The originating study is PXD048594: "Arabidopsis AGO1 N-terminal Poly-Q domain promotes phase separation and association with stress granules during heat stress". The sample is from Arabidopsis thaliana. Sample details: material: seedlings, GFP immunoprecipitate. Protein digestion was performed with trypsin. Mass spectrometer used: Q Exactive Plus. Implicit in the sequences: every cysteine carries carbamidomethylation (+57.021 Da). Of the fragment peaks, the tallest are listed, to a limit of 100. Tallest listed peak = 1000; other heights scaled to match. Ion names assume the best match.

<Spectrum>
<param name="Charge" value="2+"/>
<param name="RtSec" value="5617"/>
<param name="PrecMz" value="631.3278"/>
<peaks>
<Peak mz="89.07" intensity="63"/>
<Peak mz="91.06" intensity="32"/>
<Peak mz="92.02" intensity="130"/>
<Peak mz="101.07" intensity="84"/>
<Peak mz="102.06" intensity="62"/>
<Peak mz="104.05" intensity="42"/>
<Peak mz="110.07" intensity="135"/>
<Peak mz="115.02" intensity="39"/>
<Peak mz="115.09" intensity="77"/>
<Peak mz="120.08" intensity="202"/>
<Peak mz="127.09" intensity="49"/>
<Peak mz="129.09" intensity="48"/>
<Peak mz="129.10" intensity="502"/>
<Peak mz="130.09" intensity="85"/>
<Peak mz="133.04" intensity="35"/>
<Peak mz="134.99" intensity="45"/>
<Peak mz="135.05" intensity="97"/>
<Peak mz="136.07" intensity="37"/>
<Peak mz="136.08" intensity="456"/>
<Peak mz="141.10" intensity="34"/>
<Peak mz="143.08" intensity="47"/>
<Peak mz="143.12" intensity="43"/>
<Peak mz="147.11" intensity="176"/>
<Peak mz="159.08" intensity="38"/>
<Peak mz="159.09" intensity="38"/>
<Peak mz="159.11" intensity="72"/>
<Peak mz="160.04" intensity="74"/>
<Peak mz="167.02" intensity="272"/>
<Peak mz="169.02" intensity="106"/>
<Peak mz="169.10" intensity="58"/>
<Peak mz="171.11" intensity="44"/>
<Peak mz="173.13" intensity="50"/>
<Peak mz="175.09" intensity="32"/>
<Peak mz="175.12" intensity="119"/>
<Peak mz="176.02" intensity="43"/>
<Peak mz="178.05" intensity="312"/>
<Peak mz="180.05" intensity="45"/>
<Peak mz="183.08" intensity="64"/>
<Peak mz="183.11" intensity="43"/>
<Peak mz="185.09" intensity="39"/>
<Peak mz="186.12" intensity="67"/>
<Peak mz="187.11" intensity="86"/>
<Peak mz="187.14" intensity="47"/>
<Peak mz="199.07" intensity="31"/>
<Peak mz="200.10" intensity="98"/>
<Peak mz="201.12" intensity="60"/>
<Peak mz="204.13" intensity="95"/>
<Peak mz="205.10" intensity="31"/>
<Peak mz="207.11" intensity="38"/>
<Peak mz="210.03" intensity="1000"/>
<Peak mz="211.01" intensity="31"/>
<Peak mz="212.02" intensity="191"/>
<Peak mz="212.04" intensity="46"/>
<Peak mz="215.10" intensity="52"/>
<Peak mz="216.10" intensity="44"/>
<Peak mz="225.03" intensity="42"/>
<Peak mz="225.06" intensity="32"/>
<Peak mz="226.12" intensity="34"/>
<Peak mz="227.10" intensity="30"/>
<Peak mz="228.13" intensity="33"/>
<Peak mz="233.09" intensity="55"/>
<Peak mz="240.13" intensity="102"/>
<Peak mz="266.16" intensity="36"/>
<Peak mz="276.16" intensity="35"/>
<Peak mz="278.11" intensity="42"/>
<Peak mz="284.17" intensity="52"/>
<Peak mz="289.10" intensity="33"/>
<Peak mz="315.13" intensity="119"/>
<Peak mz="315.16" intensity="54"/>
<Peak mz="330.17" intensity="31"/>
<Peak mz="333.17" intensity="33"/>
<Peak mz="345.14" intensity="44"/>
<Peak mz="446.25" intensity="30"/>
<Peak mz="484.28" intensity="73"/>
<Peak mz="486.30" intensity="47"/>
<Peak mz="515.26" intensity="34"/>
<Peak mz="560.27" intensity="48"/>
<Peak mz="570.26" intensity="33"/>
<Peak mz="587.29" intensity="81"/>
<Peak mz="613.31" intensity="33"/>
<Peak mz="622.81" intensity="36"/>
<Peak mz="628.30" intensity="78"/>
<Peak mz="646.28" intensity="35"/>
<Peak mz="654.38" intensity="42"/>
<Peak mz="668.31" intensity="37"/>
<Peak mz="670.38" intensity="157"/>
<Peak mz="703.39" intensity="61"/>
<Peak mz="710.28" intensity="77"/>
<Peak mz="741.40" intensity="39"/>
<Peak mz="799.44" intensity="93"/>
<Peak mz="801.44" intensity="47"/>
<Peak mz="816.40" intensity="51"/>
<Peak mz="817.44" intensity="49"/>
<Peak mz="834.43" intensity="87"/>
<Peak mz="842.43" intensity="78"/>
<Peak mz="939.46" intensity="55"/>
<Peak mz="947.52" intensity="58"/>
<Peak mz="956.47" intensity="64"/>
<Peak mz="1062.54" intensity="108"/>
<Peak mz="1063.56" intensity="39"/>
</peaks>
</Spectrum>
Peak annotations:
m/z 147.11: y1
m/z 204.13: y2
m/z 333.17: y3
m/z 703.39: y6
m/z 834.43: y7
m/z 947.52: y8
m/z 1062.54: y9
m/z 200.10: b2
m/z 315.13: b3
m/z 816.40: b7
m/z 129.10: y1-H2O
m/z 130.09: y1-NH3
m/z 186.12: y2-H2O
m/z 187.11: y2-NH3
m/z 315.16: y3-H2O
m/z 587.29: y10-NH3(2+)
m/z 183.08: b2-NH3
m/z 622.81: prec-NH3(2+)
m/z 101.07: immonium Q
m/z 102.06: immonium E
m/z 104.05: immonium M
Candidate sequences:
- AQDLMKEIEGK (high)
Modifications: none; Precursor error: +2.1 ppm; Share of listed intensity explained: 25%; Backbone bonds with an ion: 8 of 10; Measured neutral mass: 1260.641 Da